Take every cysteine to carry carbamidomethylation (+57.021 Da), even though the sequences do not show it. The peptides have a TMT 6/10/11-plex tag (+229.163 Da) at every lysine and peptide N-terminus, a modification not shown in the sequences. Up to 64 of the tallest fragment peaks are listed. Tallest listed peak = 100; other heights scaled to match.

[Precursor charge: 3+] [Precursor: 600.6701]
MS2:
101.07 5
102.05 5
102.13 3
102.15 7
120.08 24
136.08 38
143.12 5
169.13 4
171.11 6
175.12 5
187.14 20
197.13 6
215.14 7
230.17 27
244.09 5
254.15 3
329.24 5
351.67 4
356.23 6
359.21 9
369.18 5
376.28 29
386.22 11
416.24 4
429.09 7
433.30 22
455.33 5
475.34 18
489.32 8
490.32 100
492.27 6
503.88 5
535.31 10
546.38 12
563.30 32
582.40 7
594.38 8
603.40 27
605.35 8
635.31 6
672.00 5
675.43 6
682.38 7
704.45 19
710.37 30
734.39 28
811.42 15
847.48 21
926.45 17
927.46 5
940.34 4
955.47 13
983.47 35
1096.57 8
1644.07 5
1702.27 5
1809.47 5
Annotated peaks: 376.28: y1+ +K, 433.30: y2+ +G, 490.32: y3+ +G, 603.40: y4+ +L, 704.45: y5+ +T, 359.21: b1+ +E, 416.24: b2+ +G, 563.30: b3+ +F, 710.37: b4+ +F, 811.42: b5+ +T, 926.45: b6+ +N(deam), 983.47: b7+ +G, 535.31: a3+, 955.47: a7+, 143.12: int GL-CO, 171.11: int GL, 187.14: int LT-CO, 197.13: int LT-H2O, 215.14: int LT, 102.05: imm(E), 120.08: imm(F), 230.17: intact tag
Suggested sequence: EGFFTN(deam)GLTLGGK (99%)
Chemical formula: C77[13C]8H132N16[15N]2O24 | Precursor mass error: +0.8 ppm | Bond coverage: 12 of 12 | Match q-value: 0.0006 | Protein match: Profilin-2 (Pfn2, Q9EPC6) | Location: 57-69 | Protein's organism: Rattus norvegicus | Observed mass: 1798.988 Da | Residues the ladder does not order: none

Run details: Biological source: Rattus norvegicus. The sample: strain: INS-1E; material: cell lysate; medium: Krebs-Ringer bicarbonate HEPES buffer; multiplexed conditions: high glucose 16.7 mM and low glucose 2.5 mM at 5, 30 and 60 min. Digestion of the proteins employed trypsin. Recorded on LTQ Orbitrap Elite.